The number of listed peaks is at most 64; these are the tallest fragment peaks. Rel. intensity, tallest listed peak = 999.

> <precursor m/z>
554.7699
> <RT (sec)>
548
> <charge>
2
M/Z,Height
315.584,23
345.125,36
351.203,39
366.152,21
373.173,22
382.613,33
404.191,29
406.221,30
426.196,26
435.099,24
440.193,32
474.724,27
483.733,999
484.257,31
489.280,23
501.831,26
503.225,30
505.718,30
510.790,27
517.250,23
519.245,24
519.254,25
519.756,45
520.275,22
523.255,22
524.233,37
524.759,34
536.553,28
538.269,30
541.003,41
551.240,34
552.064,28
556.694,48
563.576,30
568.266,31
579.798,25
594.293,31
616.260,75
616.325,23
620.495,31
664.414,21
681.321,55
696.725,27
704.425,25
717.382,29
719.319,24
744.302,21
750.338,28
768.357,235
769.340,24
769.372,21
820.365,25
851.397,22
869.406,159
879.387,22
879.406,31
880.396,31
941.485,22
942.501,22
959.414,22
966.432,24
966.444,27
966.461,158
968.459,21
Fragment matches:
351.20,y3+
523.26,y5+
594.29,y6+
681.32,y7+
768.36,y8+
869.41,y9+
966.46,y10+
483.73,y10++
519.25,y11++
750.34,y8-H2O+
851.40,y9-H2O+
426.20,y9-H2O++
474.72,y10-H2O++
373.17,internal PTSS
Likeliest peptide: AAPTSSAGDGFK (secure, 99%)
Mass error: +5.0 ppm | Intensity explained: 56% | Bond coverage: 8 of 11 | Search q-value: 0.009 | Species: Mus musculus | Order taken from the database: G8-D9, G10-K12

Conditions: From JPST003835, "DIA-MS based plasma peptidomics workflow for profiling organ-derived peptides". The sample was obtained from Mus musculus. Conditions of this sample: material: liver; extract: endogenous peptide extract. Enzyme field: none; sample not digested. Instrument: timsTOF HT.